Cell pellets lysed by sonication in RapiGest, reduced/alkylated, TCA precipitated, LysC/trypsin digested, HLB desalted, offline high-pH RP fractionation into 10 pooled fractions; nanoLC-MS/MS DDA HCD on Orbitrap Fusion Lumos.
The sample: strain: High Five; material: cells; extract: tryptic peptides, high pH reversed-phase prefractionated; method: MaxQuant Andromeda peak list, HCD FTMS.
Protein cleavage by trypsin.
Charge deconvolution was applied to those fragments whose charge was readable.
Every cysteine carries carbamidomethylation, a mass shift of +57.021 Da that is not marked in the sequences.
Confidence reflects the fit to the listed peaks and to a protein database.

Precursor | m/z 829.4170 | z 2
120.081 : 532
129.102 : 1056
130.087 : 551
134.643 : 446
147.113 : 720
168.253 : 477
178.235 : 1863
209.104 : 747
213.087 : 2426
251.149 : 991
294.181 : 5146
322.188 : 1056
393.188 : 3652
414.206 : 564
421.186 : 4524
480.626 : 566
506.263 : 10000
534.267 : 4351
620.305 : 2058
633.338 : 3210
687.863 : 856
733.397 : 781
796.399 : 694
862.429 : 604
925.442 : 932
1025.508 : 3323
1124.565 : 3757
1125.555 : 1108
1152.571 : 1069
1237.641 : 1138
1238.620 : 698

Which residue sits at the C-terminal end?
Lysine (K).

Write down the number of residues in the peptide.
It contains 14 residues.

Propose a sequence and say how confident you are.
PDAHLVYELNPDFK
How sure: 99%

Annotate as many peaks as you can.
F immonium	120.081
y1-H2O	129.102
y1-NH3	130.087
y1	147.113
int AH	209.104
b2	213.087
int HL	251.149
y2	294.181
int AHL	322.188
a4	393.188
b4	421.186
y4	506.263
b5	534.267
y5	620.305
b6	633.338
y11++	687.863
y6	733.397
b7	796.399
y7	862.429
b8	925.442
y8	1025.508
y9	1124.565
b10	1152.571
y10	1237.641

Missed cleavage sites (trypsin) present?
No site was missed.

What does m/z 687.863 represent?
The identity of the m/z 687.863 peak is y11++: the last 11 residues (HLVYELNPDFK), charge 2+.

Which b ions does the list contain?
b2, b4, b5, b6, b7, b8 and b10.